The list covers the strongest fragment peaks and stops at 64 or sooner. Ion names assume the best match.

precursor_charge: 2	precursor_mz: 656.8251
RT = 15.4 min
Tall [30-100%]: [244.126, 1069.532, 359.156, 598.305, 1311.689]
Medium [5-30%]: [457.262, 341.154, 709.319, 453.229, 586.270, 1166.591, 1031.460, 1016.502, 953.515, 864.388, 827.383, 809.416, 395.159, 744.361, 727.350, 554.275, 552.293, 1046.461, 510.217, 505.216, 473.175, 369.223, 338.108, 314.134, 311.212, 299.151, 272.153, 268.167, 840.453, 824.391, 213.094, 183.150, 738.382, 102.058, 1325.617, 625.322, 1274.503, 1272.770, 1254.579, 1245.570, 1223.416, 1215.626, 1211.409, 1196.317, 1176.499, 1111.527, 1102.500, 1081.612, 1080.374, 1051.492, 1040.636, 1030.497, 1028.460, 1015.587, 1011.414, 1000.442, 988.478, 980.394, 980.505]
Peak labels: y2+ (244.126) | y3+ (359.156) | y5+ (586.270) | b3+ (268.167) | b4+ (369.223) | b7+ (598.305) | b8+ (727.350) | b9+ (840.453) | b11+ (1069.532) | b12+ (1166.591) | y3-H2O+ (341.154) | y10-NH3+ (1028.460) | b11-H2O+ (1051.492) | E immonium (102.058)
ID: GPITSAAELNDPQ
How sure: secure, 99%
Modifications: none; Formula: C55H89N15O22; Precursor error: +3.8 ppm; Intensity explained: 38%; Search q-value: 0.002; From protein: Endoglin (ENG, P17813); Residues: 154-166; Precursor neutral mass: 1311.636 Da; Order not shown by the fragments: G1-I3, S5-A7

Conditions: Source organism: Homo sapiens. Experimental condition: run type: fraction series; strain: IHW09093; material: HLA-homozygous B lymphoblastoid cells; medium: RPMI with 15% fetal bovine serum and sodium pyruvate; extract: HLA-DQ-bound peptides (SPVL3 antibody affinity eluate); fraction: RP-HPLC fraction 18. Digestion: none; peptides measured without protease treatment. The instrument in this experiment was TripleTOF 5600.